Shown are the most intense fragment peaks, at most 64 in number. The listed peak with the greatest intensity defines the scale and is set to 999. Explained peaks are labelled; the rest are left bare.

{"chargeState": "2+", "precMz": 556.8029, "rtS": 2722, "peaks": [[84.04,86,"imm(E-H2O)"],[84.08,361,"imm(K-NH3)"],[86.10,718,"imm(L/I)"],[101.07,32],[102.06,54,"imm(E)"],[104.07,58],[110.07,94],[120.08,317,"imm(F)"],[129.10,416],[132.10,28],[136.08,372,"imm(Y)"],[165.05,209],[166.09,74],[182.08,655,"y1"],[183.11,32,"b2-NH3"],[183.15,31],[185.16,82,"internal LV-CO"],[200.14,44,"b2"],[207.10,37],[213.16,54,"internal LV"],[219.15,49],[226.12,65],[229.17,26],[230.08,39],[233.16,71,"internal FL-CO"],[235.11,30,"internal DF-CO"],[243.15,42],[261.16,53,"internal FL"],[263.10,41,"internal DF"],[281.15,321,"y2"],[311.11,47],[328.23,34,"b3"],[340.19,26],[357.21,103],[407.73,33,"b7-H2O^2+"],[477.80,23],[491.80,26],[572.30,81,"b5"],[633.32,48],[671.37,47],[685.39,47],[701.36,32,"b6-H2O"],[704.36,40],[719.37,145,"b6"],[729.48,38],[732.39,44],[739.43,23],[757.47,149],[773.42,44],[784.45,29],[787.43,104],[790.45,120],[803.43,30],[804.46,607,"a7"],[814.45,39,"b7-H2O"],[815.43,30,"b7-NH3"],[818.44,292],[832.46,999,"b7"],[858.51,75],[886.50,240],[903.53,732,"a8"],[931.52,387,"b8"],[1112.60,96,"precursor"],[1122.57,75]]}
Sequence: KAKEDFLVY
Conf.: 0.99
Modifications: none; Calculated monoisotopic mass: 1111.5914 Da; Precursor error: -0.1 ppm; Share of listed intensity explained: 69%; Bonds covered: 6 of 8; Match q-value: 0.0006; Source protein: Golgi integral membrane protein 4 (GOLIM4, O00461); Protein positions: 84-92; Residues the ladder does not order: K1-A2, E4-D5

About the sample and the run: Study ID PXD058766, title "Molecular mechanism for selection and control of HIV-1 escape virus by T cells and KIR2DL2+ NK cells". Organisms in this study: Homo sapiens and Human immunodeficiency virus 1. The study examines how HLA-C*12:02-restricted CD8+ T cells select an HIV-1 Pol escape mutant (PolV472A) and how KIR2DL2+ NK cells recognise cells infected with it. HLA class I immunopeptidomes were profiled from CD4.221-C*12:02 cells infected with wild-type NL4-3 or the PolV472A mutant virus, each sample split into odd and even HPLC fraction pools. HLA class I-peptide complexes immunoprecipitated with W6/32 from infected cells, acid-eluted, RP-HPLC pre-fractionated into odd/even pools; nanoLC C18 60 min gradient, Q Exactive HF-X DDA, HCD. Digestion enzyme: none used.